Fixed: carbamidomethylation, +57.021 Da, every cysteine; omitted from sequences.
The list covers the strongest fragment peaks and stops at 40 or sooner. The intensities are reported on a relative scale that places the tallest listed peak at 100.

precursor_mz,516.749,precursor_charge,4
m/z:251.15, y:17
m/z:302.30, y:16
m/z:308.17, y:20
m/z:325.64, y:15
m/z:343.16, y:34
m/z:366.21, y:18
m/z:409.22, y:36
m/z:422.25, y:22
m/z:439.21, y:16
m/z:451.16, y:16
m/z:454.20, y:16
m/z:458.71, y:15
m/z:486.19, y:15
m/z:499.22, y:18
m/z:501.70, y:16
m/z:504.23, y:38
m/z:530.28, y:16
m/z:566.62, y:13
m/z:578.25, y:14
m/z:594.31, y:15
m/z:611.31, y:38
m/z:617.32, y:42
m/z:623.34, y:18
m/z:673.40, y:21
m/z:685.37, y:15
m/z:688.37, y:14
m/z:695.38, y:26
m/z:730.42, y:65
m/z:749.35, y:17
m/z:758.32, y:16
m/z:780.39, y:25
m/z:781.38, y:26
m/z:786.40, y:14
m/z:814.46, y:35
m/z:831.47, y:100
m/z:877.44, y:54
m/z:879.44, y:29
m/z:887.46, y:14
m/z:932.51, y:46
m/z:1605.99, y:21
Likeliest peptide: KREDCSPADKPYIEEAR (fairly high, 90%)
Mods: only the fixed ones
Monoisotopic mass: 2062.9742 Da
Bonds covered: 4 of 16
Protein's organism: Mus musculus
Stretches of unproven order: K1-K10, E14-R17
Fragment matches:
y4	504.23
y5	617.32
b6-H2O	758.32
y6	780.39
y7	877.44

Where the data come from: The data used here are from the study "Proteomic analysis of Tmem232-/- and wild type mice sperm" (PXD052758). Sampled organism(s): Mus musculus. Experimental condition: material: sperm from caudal epididymis; time: 8 weeks old; multiplexed genotypes: Tmem232 knockout and wild type. enzyme=trypsin. MS/MS acquired on timsTOF Pro. Charge deconvolution was applied to those fragments whose charge was readable.